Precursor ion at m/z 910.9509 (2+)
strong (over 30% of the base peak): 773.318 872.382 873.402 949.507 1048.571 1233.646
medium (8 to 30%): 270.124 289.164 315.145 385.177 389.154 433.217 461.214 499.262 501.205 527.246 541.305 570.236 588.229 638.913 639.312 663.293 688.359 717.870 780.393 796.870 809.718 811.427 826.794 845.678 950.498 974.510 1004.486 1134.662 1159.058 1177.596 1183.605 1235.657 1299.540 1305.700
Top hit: DSWGAAGQVGVDYLINR - probable
Modified residues: none | Elemental formula: C80H121N23O26 | Calculated mass: 1819.8853 Da | Precursor mass error: +1.1 ppm | Share of listed intensity explained: 38% | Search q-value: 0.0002 | Protein: Outer membrane protein W (ompW, P0A915) | Position in protein: 151-167 | Taxon: Escherichia coli | Precursor neutral mass: 1819.887 Da | Residues the ladder does not order: D1-G4, G7-Q8, G10-I15, N16-R17
Peak identities:
y2: 289.164
int. WGA: 315.145
b6-H2O: 570.236
b6: 588.229
y13++: 688.359
b8: 773.318
b9: 872.382
y8: 949.507
y9: 1048.571
y11: 1233.646

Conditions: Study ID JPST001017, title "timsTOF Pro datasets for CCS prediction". Sample source (organism): Escherichia coli. The sample: run type: fraction series; extract: tryptic digest, SCX StageTip fractionation; fraction: SCX fraction 2. Cleavage enzyme: trypsin. The mass spectrometer used for acquisition was timsTOF Pro.